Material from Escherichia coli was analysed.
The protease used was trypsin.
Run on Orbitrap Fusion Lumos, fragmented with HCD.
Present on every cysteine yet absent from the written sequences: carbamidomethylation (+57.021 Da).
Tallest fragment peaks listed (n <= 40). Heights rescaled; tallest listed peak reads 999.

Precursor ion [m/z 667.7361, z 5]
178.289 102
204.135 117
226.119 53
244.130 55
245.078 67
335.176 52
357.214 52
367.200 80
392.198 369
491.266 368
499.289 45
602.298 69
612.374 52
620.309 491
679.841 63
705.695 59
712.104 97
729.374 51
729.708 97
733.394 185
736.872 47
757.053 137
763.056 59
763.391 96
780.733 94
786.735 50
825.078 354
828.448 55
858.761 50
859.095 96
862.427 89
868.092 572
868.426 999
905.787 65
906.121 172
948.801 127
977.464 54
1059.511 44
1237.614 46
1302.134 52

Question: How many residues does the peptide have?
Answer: It has 31 residues.

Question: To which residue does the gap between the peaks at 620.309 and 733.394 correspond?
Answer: Gap 113.085: leucine or isoleucine (L/I), residue mass 113.084.

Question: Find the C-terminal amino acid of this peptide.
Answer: Lysine, i.e. K.

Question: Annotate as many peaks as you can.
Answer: y2 (204.135); b2-H2O (226.119); b2 (244.130); int DE (245.078); y3 (335.176); b3 (357.214); y7++ (367.200); y4 (392.198); y5 (491.266); b5 (499.289); y6-H2O (602.298); b6 (612.374); y6 (620.309); b19+++ (705.695); b20+++ (729.374); b20+++ isotope (729.708); y7 (733.394); b21+++ (763.056); b21+++ isotope (763.391); b22+++ (786.735); b23+++ (825.078); b8 (828.448); b24+++ (868.092); b24+++ isotope (868.426); b25+++ (905.787); b25+++ isotope (906.121); b26+++ (948.801); y9 (977.464)

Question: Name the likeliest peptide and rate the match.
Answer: DKLAAITDWTAENVHHAIQATADELEVGMGK
Posterior probability: 0.99

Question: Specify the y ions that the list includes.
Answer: y2, y3, y4, y5, y6, y7 and y9.

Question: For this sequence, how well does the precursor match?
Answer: The calculated value is m/z 667.7333, and the resulting error is +4.2 ppm.